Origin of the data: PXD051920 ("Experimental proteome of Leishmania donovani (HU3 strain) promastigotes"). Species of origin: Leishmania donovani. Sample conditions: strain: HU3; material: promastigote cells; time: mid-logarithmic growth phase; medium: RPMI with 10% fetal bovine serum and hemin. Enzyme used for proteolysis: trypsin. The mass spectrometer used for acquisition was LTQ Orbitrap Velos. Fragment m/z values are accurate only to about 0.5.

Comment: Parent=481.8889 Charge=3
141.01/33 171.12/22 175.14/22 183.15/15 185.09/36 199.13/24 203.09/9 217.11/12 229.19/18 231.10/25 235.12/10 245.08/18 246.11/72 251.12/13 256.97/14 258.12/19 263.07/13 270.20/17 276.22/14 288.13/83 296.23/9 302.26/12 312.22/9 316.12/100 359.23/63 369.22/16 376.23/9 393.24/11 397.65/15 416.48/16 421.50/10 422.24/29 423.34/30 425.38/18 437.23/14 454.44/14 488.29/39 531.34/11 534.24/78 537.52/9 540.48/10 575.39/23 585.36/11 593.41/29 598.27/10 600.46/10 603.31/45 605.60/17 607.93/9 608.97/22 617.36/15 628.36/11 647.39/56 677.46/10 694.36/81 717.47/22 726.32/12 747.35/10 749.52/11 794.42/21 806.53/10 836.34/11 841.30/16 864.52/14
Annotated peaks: y1 +R = 175.14, y2 +A = 246.11, y3 +I = 359.23, y4 +E = 488.29, y5 +D = 603.31, b2 +DD = 231.10, b3 +G = 288.13, b6 +KYD = 694.36, b7 +F = 841.30, y2-NH3 = 229.19, y5-H2O = 585.36, b9-H2O^2 = 534.24, a2 = 203.09
Likeliest peptide: DDGKYDFDEIAR
ID confidence: 99%
Modified residues: none
Molecular formula: C62H90N16O24
Mass error: +9.3 ppm
Bond coverage: 8 of 11
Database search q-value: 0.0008
Residues whose order the peaks leave open: K4-D6